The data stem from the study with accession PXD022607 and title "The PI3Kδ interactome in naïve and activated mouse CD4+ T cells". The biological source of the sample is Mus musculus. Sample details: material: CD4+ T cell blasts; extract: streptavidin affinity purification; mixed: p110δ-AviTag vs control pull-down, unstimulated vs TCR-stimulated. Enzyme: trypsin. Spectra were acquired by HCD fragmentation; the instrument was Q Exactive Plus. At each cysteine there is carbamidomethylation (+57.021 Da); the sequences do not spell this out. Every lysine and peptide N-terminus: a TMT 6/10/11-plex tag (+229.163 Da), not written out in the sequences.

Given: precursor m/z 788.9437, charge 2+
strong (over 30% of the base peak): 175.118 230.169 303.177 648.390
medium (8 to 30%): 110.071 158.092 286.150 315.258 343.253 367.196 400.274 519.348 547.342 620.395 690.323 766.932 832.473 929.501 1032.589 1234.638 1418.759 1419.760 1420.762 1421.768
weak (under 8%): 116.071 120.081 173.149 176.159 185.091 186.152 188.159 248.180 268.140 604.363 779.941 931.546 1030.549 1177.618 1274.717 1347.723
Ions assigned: whole tag 230.169 | y(2) 303.177 | y(1) 175.118 | b(4) 648.390 | b(1) 343.253 | a(1) 315.258 | b(3) 547.342 | b(2) 400.274 | y(8) 929.501 | y(11) 1234.638 | a(3) 519.348 | y(2)-NH3 286.150 | y(1)-NH3 158.092 | b(8) 1032.589 | b(6) 832.473 | a(4) 620.395 | b(7) 931.546 | b(10) 1274.717 | imm. F 120.081 | y(9) 1030.549 | internal-PS 185.091 | parent-H2O++ 779.941 | y(10) 1177.618
Assignment: LGFTPSVTIEQR
How sure: 0.99
Precursor error: -6.0 ppm
Intensity explained: 75%
Source protein: Transformation/transcription domain-associated protein (Trrap, Q80YV3)
Location: 692-703
Protein's organism: Mus musculus
Observed mass: 1575.873 Da
Order not shown by the fragments: P5-S6, I9-E10